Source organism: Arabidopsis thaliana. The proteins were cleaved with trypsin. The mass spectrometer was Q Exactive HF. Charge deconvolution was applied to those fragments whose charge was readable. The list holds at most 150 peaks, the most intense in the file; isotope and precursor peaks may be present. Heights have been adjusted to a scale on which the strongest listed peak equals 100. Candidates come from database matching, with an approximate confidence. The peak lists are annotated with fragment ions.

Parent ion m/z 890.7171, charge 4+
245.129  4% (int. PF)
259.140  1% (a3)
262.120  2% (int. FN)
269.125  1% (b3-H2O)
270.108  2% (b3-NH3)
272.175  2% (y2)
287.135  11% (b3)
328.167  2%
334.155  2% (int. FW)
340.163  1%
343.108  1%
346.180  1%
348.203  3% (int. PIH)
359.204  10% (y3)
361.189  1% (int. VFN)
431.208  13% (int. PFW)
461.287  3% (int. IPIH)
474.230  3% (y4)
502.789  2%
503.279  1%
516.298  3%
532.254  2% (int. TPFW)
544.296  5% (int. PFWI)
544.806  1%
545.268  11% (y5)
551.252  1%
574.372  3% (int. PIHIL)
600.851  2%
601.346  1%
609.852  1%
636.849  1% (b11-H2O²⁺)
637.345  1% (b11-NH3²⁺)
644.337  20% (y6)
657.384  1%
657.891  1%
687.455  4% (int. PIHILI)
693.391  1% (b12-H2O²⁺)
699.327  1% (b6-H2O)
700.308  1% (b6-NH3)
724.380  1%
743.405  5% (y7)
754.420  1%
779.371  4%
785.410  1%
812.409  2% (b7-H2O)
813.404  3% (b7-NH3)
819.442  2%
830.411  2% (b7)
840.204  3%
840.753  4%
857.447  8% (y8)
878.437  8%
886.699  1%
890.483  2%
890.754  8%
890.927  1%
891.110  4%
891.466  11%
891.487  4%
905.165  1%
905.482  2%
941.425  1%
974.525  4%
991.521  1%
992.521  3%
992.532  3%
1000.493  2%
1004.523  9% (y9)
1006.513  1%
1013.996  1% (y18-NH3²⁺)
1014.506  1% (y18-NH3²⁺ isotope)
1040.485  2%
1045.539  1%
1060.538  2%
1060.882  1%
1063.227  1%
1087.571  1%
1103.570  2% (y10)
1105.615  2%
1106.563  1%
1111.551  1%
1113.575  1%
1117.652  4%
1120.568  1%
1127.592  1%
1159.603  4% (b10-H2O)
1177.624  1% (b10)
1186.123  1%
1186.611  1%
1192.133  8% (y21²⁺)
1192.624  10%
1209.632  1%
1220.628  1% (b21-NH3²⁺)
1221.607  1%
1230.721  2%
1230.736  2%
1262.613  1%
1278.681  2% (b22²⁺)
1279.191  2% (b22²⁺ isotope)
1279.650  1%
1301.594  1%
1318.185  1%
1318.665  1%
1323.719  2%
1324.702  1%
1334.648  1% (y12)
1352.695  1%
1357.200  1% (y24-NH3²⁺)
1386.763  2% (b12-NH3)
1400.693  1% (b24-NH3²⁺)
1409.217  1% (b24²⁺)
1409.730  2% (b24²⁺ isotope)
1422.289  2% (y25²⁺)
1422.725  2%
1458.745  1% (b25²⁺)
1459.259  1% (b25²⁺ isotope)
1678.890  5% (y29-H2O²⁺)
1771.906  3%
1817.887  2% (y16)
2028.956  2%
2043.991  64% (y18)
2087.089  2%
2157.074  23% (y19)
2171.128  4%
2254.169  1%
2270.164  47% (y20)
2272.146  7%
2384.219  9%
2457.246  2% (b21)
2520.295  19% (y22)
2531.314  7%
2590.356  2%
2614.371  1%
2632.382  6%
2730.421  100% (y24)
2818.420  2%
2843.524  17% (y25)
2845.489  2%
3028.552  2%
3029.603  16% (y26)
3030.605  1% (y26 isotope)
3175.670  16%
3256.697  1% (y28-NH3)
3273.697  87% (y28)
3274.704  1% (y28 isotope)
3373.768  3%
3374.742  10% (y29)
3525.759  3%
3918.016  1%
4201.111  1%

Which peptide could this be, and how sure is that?
ANTPFWIPIHILIPERPTEC(+57.02)AVFNVVADSPR (99%)

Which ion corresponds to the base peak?
m/z 2730.421 is due to y24, that is, the last 24 residues (PIHILIPERPTECAVFNVVADSPR), charge 1+.

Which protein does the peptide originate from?
Mediator of RNA polymerase II transcription subunit 16 (MED16, F4JGZ1), residues 139 to 169 (other genes whose proteins hold it: 3).